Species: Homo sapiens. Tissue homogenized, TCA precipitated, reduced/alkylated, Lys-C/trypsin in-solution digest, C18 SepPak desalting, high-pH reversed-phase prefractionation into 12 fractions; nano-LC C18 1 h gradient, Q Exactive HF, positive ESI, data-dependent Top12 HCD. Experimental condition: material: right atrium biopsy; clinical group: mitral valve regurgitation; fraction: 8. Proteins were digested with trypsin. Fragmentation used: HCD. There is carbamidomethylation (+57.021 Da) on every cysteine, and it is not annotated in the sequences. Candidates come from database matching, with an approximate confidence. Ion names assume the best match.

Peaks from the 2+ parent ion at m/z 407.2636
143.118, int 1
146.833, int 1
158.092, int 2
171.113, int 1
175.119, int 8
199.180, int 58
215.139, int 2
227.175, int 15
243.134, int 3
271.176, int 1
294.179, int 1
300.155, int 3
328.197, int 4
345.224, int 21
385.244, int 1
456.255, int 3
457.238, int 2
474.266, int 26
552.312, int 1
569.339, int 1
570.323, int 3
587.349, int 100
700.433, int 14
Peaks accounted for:
y1+ +R: 175.119
y3+ +GI: 345.224
y4+ +E: 474.266
y5+ +I: 587.349
y5++: 294.179
y6+ +I: 700.433
b2+ +LI: 227.175
y1-NH3+: 158.092
y2-NH3+: 271.176
y3-NH3+: 328.197
y4-H2O+: 456.255
y4-NH3+: 457.238
y5-H2O+: 569.339
y5-NH3+: 570.323
a2+: 199.180
int. GI-CO: 143.118
int. GI: 171.113
int. IE-CO: 215.139
int. IE: 243.134
int. IEG: 300.155
Putative IDs: {"LIIEGIR": "almost certain, 98%"}
Mods: none; Chemical formula: C37H68N10O10; Intensity explained: 99%